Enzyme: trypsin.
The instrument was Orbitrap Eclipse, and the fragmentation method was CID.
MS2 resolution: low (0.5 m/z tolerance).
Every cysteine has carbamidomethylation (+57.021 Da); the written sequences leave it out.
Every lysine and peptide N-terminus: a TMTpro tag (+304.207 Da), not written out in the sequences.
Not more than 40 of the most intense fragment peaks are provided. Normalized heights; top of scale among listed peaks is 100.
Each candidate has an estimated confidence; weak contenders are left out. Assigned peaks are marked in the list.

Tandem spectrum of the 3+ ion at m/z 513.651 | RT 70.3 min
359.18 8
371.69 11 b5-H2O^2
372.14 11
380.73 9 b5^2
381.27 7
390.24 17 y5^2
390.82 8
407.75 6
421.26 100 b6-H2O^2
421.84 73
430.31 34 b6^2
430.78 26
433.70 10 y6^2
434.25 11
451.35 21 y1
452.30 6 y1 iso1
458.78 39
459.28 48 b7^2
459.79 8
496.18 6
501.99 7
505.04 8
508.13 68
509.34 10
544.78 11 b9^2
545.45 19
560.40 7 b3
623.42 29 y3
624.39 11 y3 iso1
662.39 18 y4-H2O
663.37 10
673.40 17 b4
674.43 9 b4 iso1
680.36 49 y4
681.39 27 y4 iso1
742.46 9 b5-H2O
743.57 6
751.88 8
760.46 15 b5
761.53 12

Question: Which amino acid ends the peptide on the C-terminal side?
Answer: Lysine, i.e. K.

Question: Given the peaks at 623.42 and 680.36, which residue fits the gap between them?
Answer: Subtraction gives 56.94, which matches the residue mass of glycine (G) (57.02).

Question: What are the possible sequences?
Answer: VGVLSVGDGK [0.99]

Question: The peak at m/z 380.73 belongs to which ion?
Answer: m/z 380.73 is due to b5^2, that is, the first 5 residues (VGVLS), charge 2+.

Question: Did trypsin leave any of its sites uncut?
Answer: There are none.

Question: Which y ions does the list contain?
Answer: y1, y3, y4, y5 and y6.